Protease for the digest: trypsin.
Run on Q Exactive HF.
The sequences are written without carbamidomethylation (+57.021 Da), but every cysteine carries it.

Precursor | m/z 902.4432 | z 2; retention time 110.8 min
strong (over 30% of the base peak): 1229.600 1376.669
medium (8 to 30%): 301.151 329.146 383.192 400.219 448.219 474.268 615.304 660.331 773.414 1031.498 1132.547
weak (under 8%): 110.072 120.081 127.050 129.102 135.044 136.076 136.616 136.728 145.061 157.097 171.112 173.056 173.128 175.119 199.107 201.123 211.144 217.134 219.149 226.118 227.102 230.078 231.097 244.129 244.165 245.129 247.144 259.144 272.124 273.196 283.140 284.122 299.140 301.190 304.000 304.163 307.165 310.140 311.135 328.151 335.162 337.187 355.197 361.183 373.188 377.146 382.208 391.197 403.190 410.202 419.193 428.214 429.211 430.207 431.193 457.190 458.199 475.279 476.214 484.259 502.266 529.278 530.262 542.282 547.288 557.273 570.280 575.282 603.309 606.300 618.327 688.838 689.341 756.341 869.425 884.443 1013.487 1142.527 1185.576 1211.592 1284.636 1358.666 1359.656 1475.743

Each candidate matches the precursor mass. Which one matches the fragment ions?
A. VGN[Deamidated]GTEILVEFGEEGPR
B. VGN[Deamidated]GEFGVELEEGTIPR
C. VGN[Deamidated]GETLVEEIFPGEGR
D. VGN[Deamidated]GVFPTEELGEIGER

D = VGN[Deamidated]GVFPTEELGEIGER. How many b and y ions match? 6 for A, 5 for B, 7 for C and 19 for D.

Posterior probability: 99%
What each peak is:
120.08: F immonium
129.10: a_2
145.06: internal GN[Deamidated]-CO
157.10: b_2
171.11: internal LG
173.06: internal GN[Deamidated]
175.12: y_1
199.11: internal PT
217.13: internal FP-CO
219.15: internal VF-CO
230.08: internal GN[Deamidated]G
231.10: internal TE
244.13: a_3
245.13: internal FP
247.14: internal VF
272.12: b_3
301.15: a_4
304.16: y_2
310.14: internal PTE-H2O
311.14: b_4-H2O
328.15: internal PTE
329.15: b_4
361.18: y_3
400.22: a_5
410.20: b_5-H2O
419.19: internal N[Deamidated]GVF
428.21: b_5
457.19: internal PTEE
474.27: y_4
547.29: a_6
557.27: b_6-H2O
570.28: internal PTEEL
575.28: b_6
603.31: y_5
606.30: y_11-H2O 2+
615.30: y_11 2+
660.33: y_6
688.84: y_12 2+
689.34: y_12 2+ iso1
773.41: y_7
884.44: y_8-H2O
1013.49: y_9-H2O
1031.50: y_9
1132.55: y_10
1211.59: y_11-H2O
1229.60: y_11
1358.67: y_12-H2O
1376.67: y_12
1475.74: y_13